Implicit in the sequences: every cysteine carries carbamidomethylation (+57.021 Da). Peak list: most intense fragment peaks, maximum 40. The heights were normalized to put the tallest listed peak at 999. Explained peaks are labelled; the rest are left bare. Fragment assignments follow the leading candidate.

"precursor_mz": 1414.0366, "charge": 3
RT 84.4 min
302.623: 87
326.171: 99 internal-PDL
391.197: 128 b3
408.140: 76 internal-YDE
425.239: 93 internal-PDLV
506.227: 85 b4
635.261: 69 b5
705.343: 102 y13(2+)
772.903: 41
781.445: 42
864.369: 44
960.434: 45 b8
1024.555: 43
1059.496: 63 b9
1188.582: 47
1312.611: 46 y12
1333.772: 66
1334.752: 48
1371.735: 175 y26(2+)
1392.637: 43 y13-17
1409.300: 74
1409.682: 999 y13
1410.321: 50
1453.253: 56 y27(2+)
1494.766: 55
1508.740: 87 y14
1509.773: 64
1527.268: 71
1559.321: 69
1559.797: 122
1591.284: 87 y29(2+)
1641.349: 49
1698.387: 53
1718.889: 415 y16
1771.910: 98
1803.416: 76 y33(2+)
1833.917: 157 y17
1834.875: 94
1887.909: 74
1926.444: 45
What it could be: {"NLYDEPDLVEM(+15.99)YPGIIVEATKDPIVPGSGLCTNFTISR": "90%"}
Mods: oxidation on M11; Formula: C188H295N45O62S2; Calculated monoisotopic mass: 4239.0756 Da; Intensity explained: 68%; Protein: linoleate 8R-lipoxygenase (ASPBRDRAFT_127895, A0A1L9UH05); Location: 519-556; Species: Aspergillus brasiliensis; Residues the ladder does not order: N1-Y3, P6-L8, E10-M11, P13-K21, P23-I24, G27-R38

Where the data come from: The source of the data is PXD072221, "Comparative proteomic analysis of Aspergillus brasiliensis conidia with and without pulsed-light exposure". This sample is of Aspergillus brasiliensis CBS 101740 origin. Experimental condition: strain: CBS 101740; material: conidia; treatment: pulsed light; dose: 1.24 J/cm2. The proteins were cleaved with trypsin. Spectra from Q Exactive HF.